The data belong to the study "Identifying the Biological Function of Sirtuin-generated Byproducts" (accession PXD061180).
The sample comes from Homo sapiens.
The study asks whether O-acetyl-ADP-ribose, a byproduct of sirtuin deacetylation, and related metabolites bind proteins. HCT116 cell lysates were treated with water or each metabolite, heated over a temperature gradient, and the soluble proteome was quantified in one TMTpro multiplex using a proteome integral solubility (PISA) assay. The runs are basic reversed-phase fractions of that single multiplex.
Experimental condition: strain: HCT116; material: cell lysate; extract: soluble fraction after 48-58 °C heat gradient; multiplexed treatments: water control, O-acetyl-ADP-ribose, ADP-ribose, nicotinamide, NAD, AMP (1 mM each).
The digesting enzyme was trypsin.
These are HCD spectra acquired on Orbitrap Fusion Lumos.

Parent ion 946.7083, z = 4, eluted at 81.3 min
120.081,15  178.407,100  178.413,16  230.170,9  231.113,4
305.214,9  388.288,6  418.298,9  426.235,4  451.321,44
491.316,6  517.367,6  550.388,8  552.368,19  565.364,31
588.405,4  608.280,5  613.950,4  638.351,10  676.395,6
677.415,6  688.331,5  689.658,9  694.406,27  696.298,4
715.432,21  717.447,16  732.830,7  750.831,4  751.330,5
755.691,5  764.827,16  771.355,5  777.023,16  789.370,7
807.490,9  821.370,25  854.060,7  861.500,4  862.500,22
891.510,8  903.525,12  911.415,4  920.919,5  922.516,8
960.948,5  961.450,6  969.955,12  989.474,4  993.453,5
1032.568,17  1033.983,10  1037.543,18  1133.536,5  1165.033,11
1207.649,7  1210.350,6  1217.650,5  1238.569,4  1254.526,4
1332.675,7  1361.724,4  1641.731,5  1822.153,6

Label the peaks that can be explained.
451.321 is y1, 565.364 is y2, 694.406 is y3, 807.490 is y4, 922.516 is y5, 1037.543 is y6, 1207.649 is y8, 491.316 is b2, 638.351 is b3, 1254.526 is b8, 696.298 is b9^2, 764.827 is b10^2, 1641.731 is b11, 821.370 is b11^2, 613.950 is b13^3, 969.955 is b14^2, 1033.983 is b15^2, 689.658 is b15^3, 1165.033 is b17^2, 777.023 is b17^3, 1238.569 is b18^2, 676.395 is y3-18, 911.415 is b13-18^2, 960.948 is b14-18^2, 426.235 is int(PTVQ), 688.331 is int(PTVQFD), 120.081 is immonium F, 305.214 is intact tag, 961.450 is b14-18^2 isotope

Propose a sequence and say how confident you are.
1. (tmtpro)-SVM(ox)PC(cam)EDDHHLPTVQFDFTGIDDLENK(tmtpro), probability 99%

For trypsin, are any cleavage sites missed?
No missed cleavages.